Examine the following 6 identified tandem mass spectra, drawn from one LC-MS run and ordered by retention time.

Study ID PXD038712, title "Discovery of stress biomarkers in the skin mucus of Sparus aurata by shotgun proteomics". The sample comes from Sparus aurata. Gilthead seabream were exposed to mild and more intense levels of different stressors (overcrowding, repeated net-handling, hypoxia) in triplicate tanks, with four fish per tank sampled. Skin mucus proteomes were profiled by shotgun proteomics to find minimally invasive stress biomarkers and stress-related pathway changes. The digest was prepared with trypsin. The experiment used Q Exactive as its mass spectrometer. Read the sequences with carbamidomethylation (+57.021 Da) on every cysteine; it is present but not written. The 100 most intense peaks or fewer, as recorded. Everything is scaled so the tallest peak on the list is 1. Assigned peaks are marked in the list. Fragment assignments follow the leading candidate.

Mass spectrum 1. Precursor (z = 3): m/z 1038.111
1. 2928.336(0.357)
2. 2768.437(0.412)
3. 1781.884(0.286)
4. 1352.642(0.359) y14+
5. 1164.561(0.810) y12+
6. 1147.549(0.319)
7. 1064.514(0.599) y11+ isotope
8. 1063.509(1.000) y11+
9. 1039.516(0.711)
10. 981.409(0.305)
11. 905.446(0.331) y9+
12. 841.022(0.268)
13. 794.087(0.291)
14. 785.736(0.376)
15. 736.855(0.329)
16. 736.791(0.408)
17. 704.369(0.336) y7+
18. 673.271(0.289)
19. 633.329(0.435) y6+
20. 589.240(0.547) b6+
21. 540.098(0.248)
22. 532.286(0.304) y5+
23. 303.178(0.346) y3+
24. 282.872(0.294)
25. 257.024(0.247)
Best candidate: AGCSNVTDSSSSASTSSSSSTTGTNSATTQGAR 0.90
Modifications: only the fixed ones; Molecular formula: C115H194N40O59S; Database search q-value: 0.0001

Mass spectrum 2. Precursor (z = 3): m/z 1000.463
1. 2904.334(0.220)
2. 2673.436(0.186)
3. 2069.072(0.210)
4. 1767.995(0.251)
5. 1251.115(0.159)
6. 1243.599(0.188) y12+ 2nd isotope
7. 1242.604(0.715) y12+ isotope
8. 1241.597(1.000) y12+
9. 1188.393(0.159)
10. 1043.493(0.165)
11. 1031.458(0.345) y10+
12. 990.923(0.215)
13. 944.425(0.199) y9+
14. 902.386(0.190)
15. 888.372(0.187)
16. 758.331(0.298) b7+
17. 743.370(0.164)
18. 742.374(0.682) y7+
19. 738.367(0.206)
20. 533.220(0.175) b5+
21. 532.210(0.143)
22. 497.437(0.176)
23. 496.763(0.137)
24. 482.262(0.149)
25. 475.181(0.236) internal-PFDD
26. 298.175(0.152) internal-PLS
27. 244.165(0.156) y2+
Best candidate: SDSKDPQPTTNPFDDIPLSSDPSADQPK 0.90
Modifications: none; Molecular formula: C127H195N33O51; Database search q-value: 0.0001

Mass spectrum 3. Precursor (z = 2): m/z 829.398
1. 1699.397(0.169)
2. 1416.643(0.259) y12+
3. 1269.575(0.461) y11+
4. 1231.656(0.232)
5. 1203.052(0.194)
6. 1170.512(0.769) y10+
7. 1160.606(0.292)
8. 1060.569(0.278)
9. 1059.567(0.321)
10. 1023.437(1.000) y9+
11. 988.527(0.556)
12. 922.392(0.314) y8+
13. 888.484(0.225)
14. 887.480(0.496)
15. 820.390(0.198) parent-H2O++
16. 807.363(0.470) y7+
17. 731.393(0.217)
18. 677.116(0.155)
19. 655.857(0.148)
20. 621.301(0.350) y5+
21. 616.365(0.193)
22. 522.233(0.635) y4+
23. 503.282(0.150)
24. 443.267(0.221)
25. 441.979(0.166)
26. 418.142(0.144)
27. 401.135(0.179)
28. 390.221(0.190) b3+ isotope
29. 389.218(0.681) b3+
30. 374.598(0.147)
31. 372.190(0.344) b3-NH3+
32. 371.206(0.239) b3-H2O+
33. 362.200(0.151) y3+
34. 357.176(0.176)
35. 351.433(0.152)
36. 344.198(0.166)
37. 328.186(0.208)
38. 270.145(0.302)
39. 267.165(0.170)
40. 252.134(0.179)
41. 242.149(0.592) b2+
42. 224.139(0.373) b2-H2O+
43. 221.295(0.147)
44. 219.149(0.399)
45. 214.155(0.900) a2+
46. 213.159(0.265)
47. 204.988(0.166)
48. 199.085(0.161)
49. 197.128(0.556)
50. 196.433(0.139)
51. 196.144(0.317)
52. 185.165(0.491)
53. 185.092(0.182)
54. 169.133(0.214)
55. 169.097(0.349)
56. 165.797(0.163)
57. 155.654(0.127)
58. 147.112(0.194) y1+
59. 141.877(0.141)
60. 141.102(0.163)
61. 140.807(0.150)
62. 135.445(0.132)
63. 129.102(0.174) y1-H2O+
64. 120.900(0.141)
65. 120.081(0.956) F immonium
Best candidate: QLFVFTDGEVCNTK 0.99
Modifications: only the fixed ones; Molecular formula: C73H112N18O24S; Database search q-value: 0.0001
Apparently also in the isolation window: VIDPATATGVDLQDIK, charge 2, m/z 828.45; its peaks: 213.159 is b2+, 328.186 is b3+, 503.282 is y4+, 616.365 is y5+, 731.393 is y6+, 887.480 is y8+, 988.527 is y9+, 1059.567 is y10+, 1160.606 is y11+, 1231.656 is y12+

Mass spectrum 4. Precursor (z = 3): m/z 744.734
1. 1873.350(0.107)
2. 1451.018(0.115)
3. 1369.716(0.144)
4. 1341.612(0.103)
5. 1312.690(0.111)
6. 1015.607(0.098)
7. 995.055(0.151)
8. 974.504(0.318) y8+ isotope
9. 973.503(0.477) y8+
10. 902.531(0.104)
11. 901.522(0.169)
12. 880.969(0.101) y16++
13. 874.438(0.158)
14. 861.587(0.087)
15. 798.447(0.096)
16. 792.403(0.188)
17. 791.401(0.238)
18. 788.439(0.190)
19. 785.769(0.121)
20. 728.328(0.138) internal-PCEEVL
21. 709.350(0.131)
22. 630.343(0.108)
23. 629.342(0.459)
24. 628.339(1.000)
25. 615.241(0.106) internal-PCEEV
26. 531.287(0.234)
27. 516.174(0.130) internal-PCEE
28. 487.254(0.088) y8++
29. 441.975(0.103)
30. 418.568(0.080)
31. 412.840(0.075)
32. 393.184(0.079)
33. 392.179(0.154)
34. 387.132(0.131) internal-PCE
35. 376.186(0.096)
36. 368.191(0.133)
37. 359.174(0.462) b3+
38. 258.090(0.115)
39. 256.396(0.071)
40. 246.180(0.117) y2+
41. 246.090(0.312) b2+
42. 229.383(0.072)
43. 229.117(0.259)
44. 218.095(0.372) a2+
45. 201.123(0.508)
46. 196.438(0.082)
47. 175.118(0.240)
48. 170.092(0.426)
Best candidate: NMLLVGVHGPQIPCEEVLVK 0.90
Modifications: only the fixed ones; Molecular formula: C99H166N26O28S2; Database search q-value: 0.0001
Apparently also in the isolation window: DLYANTVLSGGTTM[Oxidation]YPGIADR, charge 3, m/z 744.36; its peaks: 175.118 is y1+, 229.117 is b2+, 392.179 is b3+, 531.287 is y5+, 628.339 is y6+, 791.401 is y7+, 1341.612 is y13+

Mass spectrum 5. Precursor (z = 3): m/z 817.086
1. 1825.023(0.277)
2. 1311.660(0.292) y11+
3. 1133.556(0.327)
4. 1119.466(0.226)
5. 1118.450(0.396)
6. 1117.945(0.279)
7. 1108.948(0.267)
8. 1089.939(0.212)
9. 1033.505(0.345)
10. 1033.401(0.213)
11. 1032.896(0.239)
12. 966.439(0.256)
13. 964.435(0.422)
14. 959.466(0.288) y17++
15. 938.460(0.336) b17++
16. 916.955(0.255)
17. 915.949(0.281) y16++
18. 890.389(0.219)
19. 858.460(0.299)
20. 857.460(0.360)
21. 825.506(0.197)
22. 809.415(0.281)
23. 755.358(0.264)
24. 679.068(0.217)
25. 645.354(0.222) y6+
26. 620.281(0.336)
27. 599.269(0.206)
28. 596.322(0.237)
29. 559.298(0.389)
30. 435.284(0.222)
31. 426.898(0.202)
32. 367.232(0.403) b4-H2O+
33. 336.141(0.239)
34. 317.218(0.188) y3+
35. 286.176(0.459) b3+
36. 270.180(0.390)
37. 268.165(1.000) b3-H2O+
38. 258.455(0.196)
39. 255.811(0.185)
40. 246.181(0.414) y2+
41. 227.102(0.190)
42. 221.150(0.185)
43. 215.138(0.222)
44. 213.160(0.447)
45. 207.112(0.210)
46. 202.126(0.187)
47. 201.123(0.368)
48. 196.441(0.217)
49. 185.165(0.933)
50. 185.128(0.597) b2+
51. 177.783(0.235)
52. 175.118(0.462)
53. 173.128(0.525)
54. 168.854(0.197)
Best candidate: AITVFSPDGHLFQVEYAQEAVK 0.90
Modifications: none; Molecular formula: C113H169N27O34; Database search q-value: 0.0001

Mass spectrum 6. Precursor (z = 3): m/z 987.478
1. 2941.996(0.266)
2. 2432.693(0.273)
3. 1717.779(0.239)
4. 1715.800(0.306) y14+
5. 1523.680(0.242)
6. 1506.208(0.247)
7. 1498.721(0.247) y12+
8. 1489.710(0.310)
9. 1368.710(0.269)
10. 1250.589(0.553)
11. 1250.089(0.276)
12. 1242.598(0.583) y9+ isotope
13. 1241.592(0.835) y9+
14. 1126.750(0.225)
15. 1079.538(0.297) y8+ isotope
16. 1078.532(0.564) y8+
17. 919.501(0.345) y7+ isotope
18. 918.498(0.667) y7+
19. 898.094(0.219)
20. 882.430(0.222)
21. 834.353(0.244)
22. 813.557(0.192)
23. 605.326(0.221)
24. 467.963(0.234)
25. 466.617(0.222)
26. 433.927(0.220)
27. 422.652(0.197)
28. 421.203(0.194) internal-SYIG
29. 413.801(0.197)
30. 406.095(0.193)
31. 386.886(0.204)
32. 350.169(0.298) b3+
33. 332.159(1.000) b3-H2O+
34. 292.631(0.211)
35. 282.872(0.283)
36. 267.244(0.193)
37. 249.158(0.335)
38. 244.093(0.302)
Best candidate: VSYIGQDQLIQGCSAVYCPLEEFKR 0.90
Modifications: only the fixed ones; Molecular formula: C130H202N34O41S2; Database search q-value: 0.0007